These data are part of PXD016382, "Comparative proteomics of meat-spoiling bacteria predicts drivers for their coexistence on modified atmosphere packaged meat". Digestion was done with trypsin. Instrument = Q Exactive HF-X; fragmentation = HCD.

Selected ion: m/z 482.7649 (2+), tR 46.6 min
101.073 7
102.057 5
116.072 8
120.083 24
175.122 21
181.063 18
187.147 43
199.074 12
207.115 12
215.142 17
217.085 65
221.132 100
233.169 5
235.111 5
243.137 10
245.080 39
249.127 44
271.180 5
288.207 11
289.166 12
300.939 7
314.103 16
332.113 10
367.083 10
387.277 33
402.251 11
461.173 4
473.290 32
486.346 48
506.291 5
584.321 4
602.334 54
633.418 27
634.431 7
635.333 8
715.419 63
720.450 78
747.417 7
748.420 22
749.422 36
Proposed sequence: DESFVVIR - high, 99%
Chemical formula: C43H69N11O14
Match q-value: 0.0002
Residues whose order the peaks leave open: D1-E2
Explained peaks:
- 720.450: y6
- 217.085: a2
- 486.346: y4
- 245.080: b2
- 387.277: y3
- 633.418: y5
- 120.083: imm(F)
- 175.122: y1
- 314.103: b3-H2O
- 207.115: int. SF-CO
- 288.207: y2
- 332.113: b3
- 102.057: imm(E)
- 271.180: y2-NH3
- 235.111: int. SF
- 461.173: b4-H2O
Likely interfering peptide: TFIEALGGR (2+), giving b2 249.127, y3 289.166, y4 402.251, y5 473.290, y6 602.334, y7 715.419